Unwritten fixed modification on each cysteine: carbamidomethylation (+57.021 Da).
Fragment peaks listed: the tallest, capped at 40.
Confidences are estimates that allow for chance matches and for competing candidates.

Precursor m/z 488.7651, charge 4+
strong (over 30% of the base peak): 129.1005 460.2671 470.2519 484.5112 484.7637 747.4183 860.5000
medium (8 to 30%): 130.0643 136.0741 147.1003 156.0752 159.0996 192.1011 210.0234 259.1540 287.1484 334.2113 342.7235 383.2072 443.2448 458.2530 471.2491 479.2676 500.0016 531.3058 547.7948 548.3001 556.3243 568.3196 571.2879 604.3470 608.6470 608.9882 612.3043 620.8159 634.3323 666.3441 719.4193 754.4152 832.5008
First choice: KLGKDAVEDLESVGKGAVH 0.90
PTMs: none | Calculated mass: 1951.0375 Da | Mass error: -3.2 ppm | Bonds covered: 6 of 18 | Source protein: Dermcidin (DCD, P81605) | Position in protein: 82-100 | Taxon: Homo sapiens | Neutral mass: 1951.031 Da | Stretches of unproven order: L2-V7, E8-E11, S12-V13, G14-K15, G16-V18
Peak annotations:
  156.0752 y1
  383.2072 y4
  470.2519 b9-NH3(2+)
  484.5112 parent-NH3(4+)
  484.7637 parent-NH3(4+)+i
  568.3196 y6
  608.6470 y18(3+)
  612.3043 y12-NH3(2+)
  620.8159 y12(2+)
  634.3323 b12-H2O(2+)
  754.4152 y8

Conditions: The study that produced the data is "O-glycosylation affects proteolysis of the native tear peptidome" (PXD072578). The material is from Homo sapiens. The sample: material: tear fluid; extract: endogenous peptides (10 kDa filtrate). Enzyme: none (no digestion step). The fragmentation method was HCD, and the measurements were made on Orbitrap Eclipse.